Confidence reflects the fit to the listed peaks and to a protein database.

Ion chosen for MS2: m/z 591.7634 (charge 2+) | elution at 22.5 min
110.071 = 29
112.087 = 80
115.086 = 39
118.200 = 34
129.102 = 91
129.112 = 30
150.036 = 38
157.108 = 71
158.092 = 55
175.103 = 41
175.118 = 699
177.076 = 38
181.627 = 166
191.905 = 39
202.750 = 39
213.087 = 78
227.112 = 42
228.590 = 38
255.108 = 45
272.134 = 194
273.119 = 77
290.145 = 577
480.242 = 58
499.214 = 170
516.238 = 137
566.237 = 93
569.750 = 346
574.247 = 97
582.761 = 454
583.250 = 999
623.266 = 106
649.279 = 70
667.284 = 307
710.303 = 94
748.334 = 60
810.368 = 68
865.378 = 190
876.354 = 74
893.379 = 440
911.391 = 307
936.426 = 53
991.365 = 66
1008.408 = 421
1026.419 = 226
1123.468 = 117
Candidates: {"RDYMTPEDR": "99%"}
Chemical formula: C48H75N15O18S | Mass error: -1.1 ppm | Measured neutral mass: 1181.512 Da | Order not fixed by the main ion series: P6-E7
Ions assigned: immonium R-NH3 (112.087), a1 (129.112), y1-H2O (157.108), y1-NH3 (158.092), y1 (175.118), b2-NH3 (255.108), b2 (272.134), y2-NH3 (273.119), y2 (290.145), y4-NH3 (499.214), y4 (516.238), b4 (566.237), prec-H2O^2 (582.761), prec-NH3^2 (583.250), b5-H2O (649.279), b5 (667.284), y6 (748.334), b7-NH3 (876.354), b7 (893.379), y7 (911.391), b8 (1008.408), y8 (1026.419)

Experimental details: The specimen is from Arabidopsis thaliana. Sample conditions: genotype: DCS1 overexpression (YFP tag); treatment: immunoprecipitation bait DCS1 (YFP tag). The protein sample was treated with trypsin for digestion. Peptides were fragmented with HCD and the spectra were recorded on Orbitrap Fusion.